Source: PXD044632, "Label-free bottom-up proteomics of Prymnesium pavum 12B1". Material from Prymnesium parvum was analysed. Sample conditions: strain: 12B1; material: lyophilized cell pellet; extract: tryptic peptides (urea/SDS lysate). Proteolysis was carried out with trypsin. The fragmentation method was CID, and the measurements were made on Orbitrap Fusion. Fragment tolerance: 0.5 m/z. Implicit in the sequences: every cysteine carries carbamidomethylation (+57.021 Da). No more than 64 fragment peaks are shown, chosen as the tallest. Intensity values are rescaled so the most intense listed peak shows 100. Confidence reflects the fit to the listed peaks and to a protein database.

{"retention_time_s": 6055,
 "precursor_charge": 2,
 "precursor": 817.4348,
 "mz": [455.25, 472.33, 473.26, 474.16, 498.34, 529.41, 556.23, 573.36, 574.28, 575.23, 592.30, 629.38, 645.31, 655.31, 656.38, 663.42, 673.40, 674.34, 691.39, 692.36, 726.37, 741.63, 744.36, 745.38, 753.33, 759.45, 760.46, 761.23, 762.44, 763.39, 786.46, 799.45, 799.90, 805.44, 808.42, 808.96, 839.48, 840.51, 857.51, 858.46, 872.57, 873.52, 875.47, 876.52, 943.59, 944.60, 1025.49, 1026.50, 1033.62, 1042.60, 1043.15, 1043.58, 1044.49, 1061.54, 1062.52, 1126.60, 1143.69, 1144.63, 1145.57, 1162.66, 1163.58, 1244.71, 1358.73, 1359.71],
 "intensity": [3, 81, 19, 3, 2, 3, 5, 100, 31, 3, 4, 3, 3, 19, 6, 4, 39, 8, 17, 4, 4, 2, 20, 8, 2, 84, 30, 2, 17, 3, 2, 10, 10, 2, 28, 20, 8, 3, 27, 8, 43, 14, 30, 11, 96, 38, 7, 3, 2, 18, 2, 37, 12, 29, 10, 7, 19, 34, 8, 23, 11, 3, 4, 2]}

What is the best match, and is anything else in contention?
1. AGFGGTTVALWTPVTR 99%

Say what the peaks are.
y4-17	455.25
y4	472.33
y5	573.36
y5 iso1	574.28
b7	592.30
a8	663.42
b8-18	673.40
b8-18 iso1	674.34
b8	691.39
b8 iso1	692.36
b9-18	744.36
b9-18 iso1	745.38
y6	759.45
y6 iso1	760.46
b9	762.44
b9 iso1	763.39
p-18^2	808.42
b10-18	857.51
b10-18 iso1	858.46
y7	872.57
y7 iso1	873.52
b10	875.47
b10 iso1	876.52
y8	943.59
y8 iso1	944.60
a11	1033.62
y9	1042.60
b11-18	1043.58
b11-18 iso1	1044.49
b11	1061.54
b11 iso1	1062.52
y10-17	1126.60
y10	1143.69
b12-18	1144.63
b12-18 iso1	1145.57
b12	1162.66
b12 iso1	1163.58
y11	1244.71